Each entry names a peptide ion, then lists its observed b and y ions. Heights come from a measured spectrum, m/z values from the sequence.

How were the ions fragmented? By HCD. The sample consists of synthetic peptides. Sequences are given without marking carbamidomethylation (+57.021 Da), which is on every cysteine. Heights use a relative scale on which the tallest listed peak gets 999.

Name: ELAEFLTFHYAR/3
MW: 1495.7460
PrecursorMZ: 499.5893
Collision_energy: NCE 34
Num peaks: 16
175.119 238 y_1+
243.134 161 b_2+
246.156 129 y_2+
273.643 324 y_4++
347.177 112 y_5++
397.701 323 y_6++
409.219 366 y_3+
454.243 235 y_7++
527.777 210 y_8++
546.278 607 y_4+
592.298 64 y_9++
627.817 55 y_10++
693.347 553 y_5+
794.394 999 y_6+
907.478 336 y_7+
1054.547 152 y_8+

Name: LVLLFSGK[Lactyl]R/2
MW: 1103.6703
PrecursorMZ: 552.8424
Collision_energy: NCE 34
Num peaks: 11
175.119 386 y_1+
213.160 693 b_2+
326.244 290 b_3+
333.682 41 y_5++
375.235 32 y_2+
432.257 156 y_3+
519.289 376 y_4+
666.357 999 y_5+
779.441 686 y_6+
892.525 853 y_7+
991.594 90 y_8+

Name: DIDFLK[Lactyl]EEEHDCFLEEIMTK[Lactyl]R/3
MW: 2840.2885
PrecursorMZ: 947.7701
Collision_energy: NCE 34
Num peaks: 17
175.119 507 y_1+
229.118 591 b_2+
344.145 999 b_3+
375.235 168 y_2+
476.283 463 y_3+
491.214 338 b_4+
604.298 86 b_5+
607.323 841 y_4+
720.407 694 y_5+
804.414 91 b_6+
849.450 740 y_6+
933.456 97 b_7+
978.492 883 y_7+
1062.499 60 b_8+
1091.577 470 y_8+
1238.645 194 y_9+
1443.627 54 b_11+

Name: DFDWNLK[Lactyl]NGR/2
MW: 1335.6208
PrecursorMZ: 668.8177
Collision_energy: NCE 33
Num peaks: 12
175.119 218 y_1+
232.140 168 y_2+
263.103 381 b_2+
346.183 470 y_3+
378.130 343 b_3+
546.299 752 y_4+
564.209 33 b_4+
659.383 650 y_5+
678.252 34 b_5+
773.426 999 y_6+
959.506 514 y_7+
1074.533 593 y_8+

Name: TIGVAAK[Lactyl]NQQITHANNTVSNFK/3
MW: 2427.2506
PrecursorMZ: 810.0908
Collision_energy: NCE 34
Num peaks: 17
147.113 815 y_1+
215.139 722 b_2+
272.160 999 b_3+
294.181 693 y_2+
371.229 344 b_4+
442.266 150 b_5+
495.256 435 y_4+
858.427 336 y_15++
923.458 201 y_8+
958.485 248 y_16++
994.003 220 y_17++
994.495 729 y_9+
1029.522 411 y_18++
1107.567 330 y_20++
1131.554 221 y_10+
1232.602 411 y_11+
1345.686 212 y_12+

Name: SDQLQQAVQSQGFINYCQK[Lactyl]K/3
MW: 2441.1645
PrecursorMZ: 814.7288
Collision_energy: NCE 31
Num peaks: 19
147.113 532 y_1+
203.066 402 b_2+
331.125 999 b_3+
347.229 336 y_2+
444.209 386 b_4+
475.287 223 y_3+
572.267 147 b_5+
586.792 32 y_8++
700.326 163 b_6+
722.848 54 y_11++
771.363 405 b_7+
870.432 112 b_8+
999.989 69 y_16++
1085.522 85 b_10+
1172.577 47 y_8+
1178.073 100 y_19++
1213.581 66 b_11+
1229.598 126 y_9+
1270.602 53 b_12+

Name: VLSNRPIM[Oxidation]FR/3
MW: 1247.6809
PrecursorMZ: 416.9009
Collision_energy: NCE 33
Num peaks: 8
175.119 860 y_1+
213.160 129 b_2+
322.187 114 y_2+
469.223 58 y_3+
518.771 999 y_8++
575.313 477 y_9++
582.307 37 y_4+
679.360 249 y_5+

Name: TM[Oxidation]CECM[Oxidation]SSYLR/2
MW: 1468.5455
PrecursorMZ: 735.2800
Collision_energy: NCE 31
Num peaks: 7
175.119 999 y_1+
249.090 849 b_2+
288.203 169 y_2+
451.266 314 y_3+
538.298 257 y_4+
625.330 506 y_5+
772.366 298 y_6+

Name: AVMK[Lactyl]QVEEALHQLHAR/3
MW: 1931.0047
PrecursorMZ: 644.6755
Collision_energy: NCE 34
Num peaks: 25
171.113 665 b_2+
175.119 396 y_1+
192.111 24 y_3++
246.156 212 y_2+
302.153 75 b_3+
381.212 247 y_6++
383.215 456 y_3+
437.754 85 y_7++
473.272 119 y_8++
496.299 435 y_4+
502.269 36 b_4+
537.794 125 y_9++
602.315 265 y_10++
624.358 763 y_5+
651.849 623 y_11++
715.879 492 y_12++
761.417 999 y_6+
815.937 608 y_13++
874.501 423 y_7+
881.457 539 y_14++
945.538 415 y_8+
1074.580 440 y_9+
1203.623 804 y_10+
1302.691 398 y_11+
1430.750 201 y_12+

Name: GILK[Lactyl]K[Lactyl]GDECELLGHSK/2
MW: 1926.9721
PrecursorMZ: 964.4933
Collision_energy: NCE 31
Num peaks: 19
147.113 345 y_1+
171.113 893 b_2+
234.145 651 y_2+
284.197 568 b_3+
371.204 459 y_3+
428.225 999 y_4+
484.313 826 b_4+
541.309 764 y_5+
622.782 17 y_11++
654.393 500 y_6+
684.429 230 b_5+
779.395 132 b_13++
783.436 78 y_7+
822.898 60 y_13++
856.477 70 b_7+
985.520 18 b_8+
1244.558 181 y_11+
1274.593 20 b_10+
1500.761 17 b_12+

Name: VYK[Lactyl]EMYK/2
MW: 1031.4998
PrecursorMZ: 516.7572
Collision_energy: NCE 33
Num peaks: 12
147.113 192 y_1+
263.139 76 b_2+
310.176 208 y_2+
385.691 18 y_5++
441.217 256 y_3+
463.255 59 b_3+
467.223 150 y_6++
570.259 301 y_4+
592.298 25 b_4+
723.338 10 b_5+
770.375 999 y_5+
933.439 833 y_6+

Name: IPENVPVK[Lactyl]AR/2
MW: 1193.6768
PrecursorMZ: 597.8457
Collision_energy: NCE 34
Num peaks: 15
175.119 136 y_1+
211.144 59 b_2+
246.156 16 y_2+
321.700 25 y_5++
340.187 20 b_3+
446.272 26 y_3+
454.230 64 b_4+
541.304 205 y_9++
545.341 32 y_4+
553.298 32 b_5+
642.393 999 y_5+
741.462 123 y_6+
855.505 289 y_7+
984.547 280 y_8+
1081.600 107 y_9+